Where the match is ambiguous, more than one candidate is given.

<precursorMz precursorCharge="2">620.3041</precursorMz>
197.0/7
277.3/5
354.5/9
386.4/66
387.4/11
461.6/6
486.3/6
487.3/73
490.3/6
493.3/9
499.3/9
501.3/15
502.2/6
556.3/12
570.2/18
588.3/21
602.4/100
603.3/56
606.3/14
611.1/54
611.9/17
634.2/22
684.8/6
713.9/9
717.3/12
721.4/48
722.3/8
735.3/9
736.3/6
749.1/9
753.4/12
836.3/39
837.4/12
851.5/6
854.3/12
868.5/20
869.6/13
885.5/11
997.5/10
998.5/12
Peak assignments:
386.4 y3
387.4 y3+i
487.3 y4
490.3 y8-H2O²⁺
499.3 y8²⁺
501.3 b4-H2O
588.3 b5-H2O
606.3 b5
611.1 p-H2O²⁺
634.2 y5
721.4 y6
722.3 y6+i
735.3 b6-H2O
736.3 b6-H2O+i
753.4 b6
836.3 b7-H2O
837.4 b7-H2O+i
851.5 y7-NH3
854.3 b7
868.5 y7
869.6 y7+i
997.5 y8
Best hit: EIEFSFTPNR
Probability correct: 99%
Chemical formula: C56H82N14O18 | Monoisotopic mass: 1238.5932 Da | Error: +0.4 ppm | Source protein: Cytochrome c oxidase subunit 2 (ctaC, P74044) | Protein's organism: Synechocystis sp. | Observed mass: 1238.594 Da | Residues the ladder does not order: E1-I2, P8-R10

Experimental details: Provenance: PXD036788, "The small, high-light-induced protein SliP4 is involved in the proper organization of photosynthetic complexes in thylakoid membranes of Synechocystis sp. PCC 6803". Sample source (organism): Synechocystis sp. PCC 6803. Proteolytic enzyme: trypsin. The instrument used was LTQ Orbitrap Velos. The fragment scans are low resolution (about ±0.5 m/z).